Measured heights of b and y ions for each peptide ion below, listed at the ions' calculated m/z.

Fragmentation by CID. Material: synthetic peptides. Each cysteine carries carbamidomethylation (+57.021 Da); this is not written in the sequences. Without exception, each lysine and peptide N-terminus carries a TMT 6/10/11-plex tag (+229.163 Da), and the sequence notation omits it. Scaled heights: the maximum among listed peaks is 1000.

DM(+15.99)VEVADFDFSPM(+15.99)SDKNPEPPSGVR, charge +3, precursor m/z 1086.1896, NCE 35
<pre>
- (612.3464,1000) "y6"
- (1323.1112,1000) "b19++"
- (655.3749,818) "y10++"
- (995.4987,545) "y16++"
- (1126.5464,545) "y18++"
- (1267.5714,545) "b9"
- (1005.4760,455) "b7"
- (1053.0122,273) "y17++"
- (838.4418,182) "y8"
- (878.4485,182) "y14++"
- (1152.5444,182) "b8"
- (1210.0635,182) "b17++"
- (1219.5784,182) "y20++"
- (1269.1127,182) "y21++"
- (1309.7426,182) "y10"
- (1501.6719,182) "b11"
- (756.4044,91) "y12++"
- (819.4120,91) "b5"
- (890.4491,91) "b6"
- (1424.7695,91) "y11"
- (1456.6858,91) "y24++"
- (1541.7250,91) "b24++"
- (1947.8190,91) "b15"
</pre>

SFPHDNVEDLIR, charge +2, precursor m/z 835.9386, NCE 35
<pre>
- (813.4092,1000) "b5"
- (858.4680,857) "y7"
- (1207.6066,762) "y10"
- (464.2707,428) "b2"
- (635.7987,428) "b9++"
- (1270.5901,428) "b9"
- (401.2871,381) "y3"
- (516.3140,238) "y4"
- (317.2022,190) "b1"
- (692.3408,143) "b10++"
- (698.3823,143) "b4"
- (973.4949,143) "y8"
- (1155.5632,143) "b8"
- (1354.6750,143) "y11"
- (555.7805,95) "y9++"
- (748.8828,95) "b11++"
- (1496.7583,95) "b11"
- (513.7639,48) "b7++"
- (578.2852,48) "b8++"
- (604.3069,48) "y10++"
- (744.4250,48) "y6"
- (1026.5206,48) "b7"
- (1110.5538,48) "y9"
- (1383.6742,48) "b10"
</pre>

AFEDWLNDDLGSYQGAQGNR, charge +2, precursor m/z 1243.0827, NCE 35
<pre>
- (1150.5599,1000) "y11"
- (692.3453,980) "b4"
- (1220.5785,770) "b8"
- (1265.5869,760) "y12"
- (1793.8202,750) "y16"
- (1335.6055,680) "b9"
- (1494.6567,300) "y14"
- (991.5087,250) "b6"
- (1037.4760,230) "y10"
- (1448.6896,190) "b10"
- (878.4246,180) "b5"
- (1607.7408,150) "y15"
- (577.3184,140) "b3"
- (1105.5516,130) "b7"
- (1380.6139,130) "y13"
- (602.3005,110) "y6"
- (893.4224,110) "y8"
- (1908.8470,110) "y17"
- (980.4544,80) "y9"
- (690.8105,70) "y13++"
- (1505.7109,70) "b11"
- (1883.8649,70) "b14"
- (730.3591,60) "y7"
- (448.2757,50) "b2"
- (1592.7430,50) "b12"
- (545.2791,30) "y5"
- (1755.8064,30) "b13"
- (474.2419,20) "y4"
- (1019.4485,20) "y18++"
- (1940.8864,10) "b15"
</pre>

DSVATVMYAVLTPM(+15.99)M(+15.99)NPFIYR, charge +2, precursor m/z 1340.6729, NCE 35
<pre>
- (1266.6602,1000) "b10"
- (1200.5540,792) "y9"
- (1301.6017,792) "y10"
- (1379.7443,792) "b11"
- (1480.7919,750) "b12"
- (1167.5917,667) "b9"
- (1096.5546,500) "b8"
- (933.4913,458) "b7"
- (1414.6858,417) "y11"
- (802.4508,375) "b6"
- (1168.5780,333) "y20++"
- (1513.7542,208) "y12"
- (1584.7913,208) "y13"
- (1878.8951,208) "y15"
- (703.3824,167) "b5"
- (531.2976,125) "b3"
- (602.3347,125) "b4"
- (1747.8546,125) "y14"
- (695.3875,83) "y5"
- (432.2292,42) "b2"
- (1103.5012,42) "y8"
</pre>

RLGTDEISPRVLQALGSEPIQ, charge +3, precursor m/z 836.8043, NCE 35
<pre>
- (1076.5999,1000) "b18++"
- (1181.6682,330) "b20++"
- (940.0518,160) "b15++"
- (1012.0785,80) "b17++"
- (968.5625,70) "b16++"
- (357.2133,60) "y3"
- (883.5098,50) "b14++"
- (386.2713,30) "b1"
- (772.4515,30) "b5"
- (847.9912,30) "b13++"
- (783.9619,20) "b12++"
- (926.4942,20) "y17++"
- (451.2507,10) "b6++"
- (677.8857,10) "b10++"
- (1062.0708,10) "y20++"
</pre>

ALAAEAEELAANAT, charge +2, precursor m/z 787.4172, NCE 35
<pre>
- (756.4453,1000) "b6"
- (1127.6146,211) "b9"
- (1198.6517,211) "b10"
- (1014.5305,158) "b8"
- (1269.6888,158) "b11"
- (414.2914,105) "b2"
- (556.3656,105) "b4"
- (685.4082,105) "b5"
- (885.4879,105) "b7"
- (301.2073,53) "b1"
- (689.3464,53) "y7"
</pre>